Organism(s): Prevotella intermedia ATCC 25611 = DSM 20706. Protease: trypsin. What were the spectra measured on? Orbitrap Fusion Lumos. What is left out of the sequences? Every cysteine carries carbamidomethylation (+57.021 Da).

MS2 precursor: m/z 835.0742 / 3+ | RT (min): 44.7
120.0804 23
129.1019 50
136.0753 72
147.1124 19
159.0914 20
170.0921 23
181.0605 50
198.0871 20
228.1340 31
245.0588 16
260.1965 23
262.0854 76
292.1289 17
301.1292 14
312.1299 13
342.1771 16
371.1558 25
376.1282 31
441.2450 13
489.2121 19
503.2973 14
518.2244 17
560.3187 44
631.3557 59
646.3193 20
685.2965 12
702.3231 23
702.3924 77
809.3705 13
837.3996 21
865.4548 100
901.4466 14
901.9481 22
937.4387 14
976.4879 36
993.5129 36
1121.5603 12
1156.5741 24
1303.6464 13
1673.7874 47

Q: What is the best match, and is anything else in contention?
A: NM(+15.99)NLNVKPGTDFYQYAAGGWLK
Reliability: 0.99

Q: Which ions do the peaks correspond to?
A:
F immonium 120.0804
y1-H2O 129.1019
Y immonium 136.0753
y1 147.1124
W immonium 159.0914
b2-CH4SO 198.0871
internal-NL 228.1340
b2-NH3 245.0588
y2 260.1965
b2 262.0854
internal-YQ 292.1289
internal-GGW 301.1292
b3-CH4SO 312.1299
internal-NLN 342.1771
internal-PGTD 371.1558
b3 376.1282
internal-NLNV 441.2450
b4 489.2121
y4 503.2973
internal-PGTDF 518.2244
y5 560.3187
y6 631.3557
b6-NH3 685.2965
b6 702.3231
y7 702.3924
y15^2 837.3996
y8 865.4548
y16^2 901.4466
y16^2 isotope 901.9481
y9-NH3 976.4879
y9 993.5129
y20^2 1121.5603
y10 1156.5741
y11 1303.6464
y15 1673.7874